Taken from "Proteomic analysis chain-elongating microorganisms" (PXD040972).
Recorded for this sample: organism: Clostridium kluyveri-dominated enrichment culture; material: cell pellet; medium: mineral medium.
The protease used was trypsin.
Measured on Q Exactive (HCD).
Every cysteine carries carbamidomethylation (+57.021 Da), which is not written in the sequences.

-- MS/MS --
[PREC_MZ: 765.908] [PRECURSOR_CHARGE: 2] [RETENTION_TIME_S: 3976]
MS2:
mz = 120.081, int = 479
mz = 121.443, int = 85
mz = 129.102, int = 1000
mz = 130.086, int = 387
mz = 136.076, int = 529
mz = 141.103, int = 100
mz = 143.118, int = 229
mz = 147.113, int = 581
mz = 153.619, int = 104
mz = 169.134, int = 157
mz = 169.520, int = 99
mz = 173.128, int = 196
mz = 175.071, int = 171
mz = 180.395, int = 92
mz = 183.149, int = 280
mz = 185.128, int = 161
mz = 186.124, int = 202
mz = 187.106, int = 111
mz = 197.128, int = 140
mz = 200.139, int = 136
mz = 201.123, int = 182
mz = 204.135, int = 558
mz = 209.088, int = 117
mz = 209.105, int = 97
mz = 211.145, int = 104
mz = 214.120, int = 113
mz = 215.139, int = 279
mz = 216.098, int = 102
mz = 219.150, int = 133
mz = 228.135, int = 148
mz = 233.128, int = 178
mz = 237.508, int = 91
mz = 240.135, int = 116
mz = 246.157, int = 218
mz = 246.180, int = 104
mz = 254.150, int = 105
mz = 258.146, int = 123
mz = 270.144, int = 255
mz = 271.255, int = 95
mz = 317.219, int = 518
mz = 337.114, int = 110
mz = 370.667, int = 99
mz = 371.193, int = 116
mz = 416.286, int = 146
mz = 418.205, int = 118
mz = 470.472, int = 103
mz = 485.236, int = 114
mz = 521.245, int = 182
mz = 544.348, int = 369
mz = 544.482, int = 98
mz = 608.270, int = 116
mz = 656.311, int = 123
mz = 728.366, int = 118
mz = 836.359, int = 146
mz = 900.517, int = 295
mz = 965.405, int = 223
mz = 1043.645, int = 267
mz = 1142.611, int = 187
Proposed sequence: SSLTNQENIGAVIGK
Match confidence: 99%
Not ruled out: none
Matched intensity: 44%; Measured neutral mass: 1529.801 Da; Order not fixed by the main ion series: L3-T4, N5-Q6, E7-I9, G10-A11
Fragment ions:
y1-H2O: 129.102
y1-NH3: 130.086
y1: 147.113
b2: 175.071
y2-H2O: 186.124
y2-NH3: 187.106
y2: 204.135
internal GAV: 228.135
b3-H2O: 270.144
y3: 317.219
b4-H2O: 371.193
y4: 416.286
b5-H2O: 485.236
y6: 544.348
y9: 900.517
y11: 1142.611